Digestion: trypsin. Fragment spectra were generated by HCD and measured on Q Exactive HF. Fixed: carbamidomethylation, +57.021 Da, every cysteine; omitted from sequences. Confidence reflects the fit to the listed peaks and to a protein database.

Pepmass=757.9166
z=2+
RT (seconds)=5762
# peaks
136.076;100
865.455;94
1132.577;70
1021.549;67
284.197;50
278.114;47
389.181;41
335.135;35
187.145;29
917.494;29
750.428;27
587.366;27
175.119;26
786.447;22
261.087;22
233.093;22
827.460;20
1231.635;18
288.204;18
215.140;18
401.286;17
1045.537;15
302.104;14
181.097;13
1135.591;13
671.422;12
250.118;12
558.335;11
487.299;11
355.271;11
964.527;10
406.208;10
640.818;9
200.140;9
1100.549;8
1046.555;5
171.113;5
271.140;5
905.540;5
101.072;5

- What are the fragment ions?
    175.119 y1
  288.204 y2
  487.299 y4
  558.335 y5
  671.422 y6
  786.447 y7
  917.494 y8
  1045.537 y9
  1132.577 y10
  1231.635 y11
  171.113 b2
  284.197 b3
  271.140 internal-AQA
  101.072 imm(Q)

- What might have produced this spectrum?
  LGIVSQMDLAQAIR (confidence 90%)